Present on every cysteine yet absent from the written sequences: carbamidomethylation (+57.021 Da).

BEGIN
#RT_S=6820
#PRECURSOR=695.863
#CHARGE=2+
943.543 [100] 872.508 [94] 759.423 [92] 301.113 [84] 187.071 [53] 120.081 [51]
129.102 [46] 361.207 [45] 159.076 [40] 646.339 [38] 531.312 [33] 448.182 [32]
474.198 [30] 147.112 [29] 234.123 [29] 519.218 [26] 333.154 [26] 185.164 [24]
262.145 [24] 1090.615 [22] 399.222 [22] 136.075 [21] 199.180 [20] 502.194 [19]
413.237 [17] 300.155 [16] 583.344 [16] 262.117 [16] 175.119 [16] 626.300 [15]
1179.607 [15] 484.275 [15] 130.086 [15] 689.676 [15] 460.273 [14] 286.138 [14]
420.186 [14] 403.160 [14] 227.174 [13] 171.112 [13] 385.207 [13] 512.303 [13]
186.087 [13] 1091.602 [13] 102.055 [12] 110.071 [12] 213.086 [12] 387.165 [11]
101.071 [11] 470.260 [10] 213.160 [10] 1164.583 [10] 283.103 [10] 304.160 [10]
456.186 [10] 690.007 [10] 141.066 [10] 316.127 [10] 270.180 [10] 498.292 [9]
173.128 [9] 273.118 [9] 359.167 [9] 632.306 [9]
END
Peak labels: 147.11 is y1 +K, 361.21 is y3 +VD, 460.27 is y4 +V, 531.31 is y5 +A, 646.34 is y6 +D, 759.42 is y7 +I, 872.51 is y8 +I, 943.54 is y9 +A, 1090.62 is y10 +F, 187.07 is b2 +DA, 301.11 is b3 +N, 448.18 is b4 +F, 519.22 is b5 +A, 632.31 is b6 +I, 129.10 is y1-18, 130.09 is y1-17, 283.10 is b3-18, 502.19 is b5-17, 159.08 is a2, 273.12 is a3, 420.19 is a4, 171.11 is int. AV, 186.09 is int. AN, 199.18 is int. II-28, 227.17 is int. II, 234.12 is int. NF-28, 262.12 is int. NF, 270.18 is int. AVV, 286.14 is int. DAV, 300.16 is int. IDA, 333.15 is int. ANF, 385.21 is int. DAVV, 399.22 is int. IDAV, 413.24 is int. AIID, 120.08 is imm. F
Peptide: DANFAIIDAVVDK (99%)
Modified residues: none; Formula: C62H99N15O21; Intensity explained: 73%; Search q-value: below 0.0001; Protein: Lipoprotein (BATR1942_13620, A0ABN3ZDF2); Observed mass: 1389.711 Da; Order not fixed by the main ion series: D1-A2, V11-D12

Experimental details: The sample was prepared from Bacillus atrophaeus ATCC 9372. The sample: strain: ATCC 9372; material: spores; extract: SDS-PAGE single band, trypsin digest. The enzyme used for digestion was trypsin. What were the spectra measured on? Q Exactive HF.